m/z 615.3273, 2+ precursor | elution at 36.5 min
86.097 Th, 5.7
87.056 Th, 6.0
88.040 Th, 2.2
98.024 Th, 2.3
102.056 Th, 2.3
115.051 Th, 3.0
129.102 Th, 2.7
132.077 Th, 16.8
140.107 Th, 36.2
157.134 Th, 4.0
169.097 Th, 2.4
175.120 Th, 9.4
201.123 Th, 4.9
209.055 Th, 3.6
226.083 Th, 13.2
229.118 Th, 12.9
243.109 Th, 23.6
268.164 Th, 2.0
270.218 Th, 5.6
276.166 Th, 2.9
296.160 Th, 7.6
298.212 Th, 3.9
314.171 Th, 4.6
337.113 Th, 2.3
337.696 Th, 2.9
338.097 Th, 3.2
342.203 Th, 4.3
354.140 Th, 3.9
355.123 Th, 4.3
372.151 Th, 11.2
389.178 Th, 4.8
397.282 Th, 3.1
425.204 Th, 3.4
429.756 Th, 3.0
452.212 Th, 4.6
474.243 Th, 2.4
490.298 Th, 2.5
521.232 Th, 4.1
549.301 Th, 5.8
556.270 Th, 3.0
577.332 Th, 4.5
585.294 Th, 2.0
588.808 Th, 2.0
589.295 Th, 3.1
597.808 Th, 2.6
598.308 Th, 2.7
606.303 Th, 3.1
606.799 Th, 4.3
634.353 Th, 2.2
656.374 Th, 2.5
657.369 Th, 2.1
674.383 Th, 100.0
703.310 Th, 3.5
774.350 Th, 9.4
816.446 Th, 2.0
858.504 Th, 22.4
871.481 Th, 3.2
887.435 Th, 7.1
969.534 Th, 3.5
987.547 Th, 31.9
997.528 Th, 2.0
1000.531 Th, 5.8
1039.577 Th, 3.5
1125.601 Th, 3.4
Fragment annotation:
86.10,L/I immonium
87.06,a1
102.06,E immonium
175.12,y1
226.08,b2-NH3
243.11,b2
276.17,y2
296.16,int EK[+56.0262]-H2O
314.17,int EK[+56.0262]
337.70,y6++
354.14,b3-H2O
355.12,b3-NH3
372.15,b3
429.76,y7++
490.30,y4
549.30,y9-H2O++
556.27,b4
577.33,y5
656.37,y6-H2O
674.38,y6
858.50,y7
969.53,y8-H2O
987.55,y8
Candidates: {"NQEK[+56.0262]PSTLTR": "highly likely"}
Formula: C51H88N16O19
Monoisotopic mass: 1228.6412 Da
Mass error: -0.9 ppm
Explained intensity: 58%
Protein match: Ceramide synthase 6 (CERS6, Q6ZMG9)
Residues: 122-131
Organism: Homo sapiens
Precursor neutral mass: 1228.640 Da
Order not shown by the fragments: N1-Q2, T7-L8

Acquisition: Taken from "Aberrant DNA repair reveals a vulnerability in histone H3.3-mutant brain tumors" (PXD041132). Species of origin: Homo sapiens. The sample: strain: U2OS; material: cells (histone gel bands from total extract). Proteins were digested with trypsin. Setup: Q Exactive HF, HCD.